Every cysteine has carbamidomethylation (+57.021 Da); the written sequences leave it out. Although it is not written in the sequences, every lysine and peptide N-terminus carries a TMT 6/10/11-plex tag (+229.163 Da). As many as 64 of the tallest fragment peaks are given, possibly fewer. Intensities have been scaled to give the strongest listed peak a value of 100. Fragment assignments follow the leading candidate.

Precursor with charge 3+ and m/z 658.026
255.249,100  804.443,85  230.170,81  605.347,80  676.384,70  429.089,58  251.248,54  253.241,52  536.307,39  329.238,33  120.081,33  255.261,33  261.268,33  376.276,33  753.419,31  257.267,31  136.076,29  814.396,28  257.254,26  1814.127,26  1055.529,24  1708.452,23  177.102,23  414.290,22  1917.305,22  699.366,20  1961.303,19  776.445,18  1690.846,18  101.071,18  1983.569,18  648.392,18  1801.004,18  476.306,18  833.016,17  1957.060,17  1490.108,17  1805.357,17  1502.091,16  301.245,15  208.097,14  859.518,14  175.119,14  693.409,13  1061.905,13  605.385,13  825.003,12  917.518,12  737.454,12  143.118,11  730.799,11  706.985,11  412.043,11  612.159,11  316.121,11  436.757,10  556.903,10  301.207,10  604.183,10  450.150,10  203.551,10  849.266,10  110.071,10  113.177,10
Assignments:
101.071,immonium Q
120.081,immonium F
136.076,immonium Y
230.170,whole tag
301.245,a1+
329.238,b1+
376.276,y1+
476.306,b2+
536.307,y2+
605.347,b3+
648.392,a4+
676.384,b4+
699.366,y3+
776.445,a5+
804.443,b5+
814.396,y4+
917.518,b6+
1055.529,y7+
Best hit: VFEAQLAGIDYCK [near certain, 99%]
Mods: only the fixed ones
Elemental formula: C84[13C]8H144N18[15N]2O25S
Intensity explained: 41%
Source protein: EGF-like domain-containing protein (A0A3Q2DQZ9)
Position in protein: 276-288
Neutral mass: 1971.056 Da

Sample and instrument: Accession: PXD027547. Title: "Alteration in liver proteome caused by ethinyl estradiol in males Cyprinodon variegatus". This sample is of Cyprinodon variegatus origin. Experimental condition: run type: fraction series; material: liver; sex: male; TMT mix: 5 ethinyl estradiol 100 ng/L pools and 5 solvent control (DMSO) pools; time: 7 days exposure. Cleaved with trypsin. MS/MS acquired on LTQ Orbitrap Elite.